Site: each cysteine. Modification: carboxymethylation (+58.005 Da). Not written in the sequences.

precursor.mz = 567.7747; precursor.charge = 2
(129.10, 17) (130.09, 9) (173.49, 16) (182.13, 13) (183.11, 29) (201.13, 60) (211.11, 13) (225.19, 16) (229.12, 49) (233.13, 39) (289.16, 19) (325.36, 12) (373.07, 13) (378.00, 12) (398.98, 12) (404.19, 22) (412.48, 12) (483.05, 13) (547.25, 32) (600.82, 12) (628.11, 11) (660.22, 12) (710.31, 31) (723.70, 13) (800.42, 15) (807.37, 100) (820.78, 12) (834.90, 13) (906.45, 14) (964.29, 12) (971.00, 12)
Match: EVVPYEENR (secure, 99%)
Molecular formula: C49H75N13O18; Calculated monoisotopic mass: 1133.5353 Da; Mass error: -0.4 ppm; Intensity explained: 49%; Bonds covered: 5 of 8; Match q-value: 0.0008; Taxon: Homo sapiens; Neutral mass: 1133.535 Da
Marked peaks: 201.13 a2, 211.11 b2-H2O, 229.12 b2, 289.16 y2, 404.19 y6++, 547.25 y4, 710.31 y5, 807.37 y6

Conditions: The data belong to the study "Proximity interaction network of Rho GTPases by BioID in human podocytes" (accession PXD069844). Species sampled: Homo sapiens. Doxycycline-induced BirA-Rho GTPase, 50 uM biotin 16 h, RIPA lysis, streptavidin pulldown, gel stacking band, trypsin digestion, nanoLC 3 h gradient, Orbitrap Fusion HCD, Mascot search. Conditions of this sample: material: immortalized podocytes, streptavidin pulldown; treatment: BioID bait Cdc42; genotype: nucleotide-free mutant. Digestion protease: trypsin. The mass spectrometer used for acquisition was Orbitrap Fusion.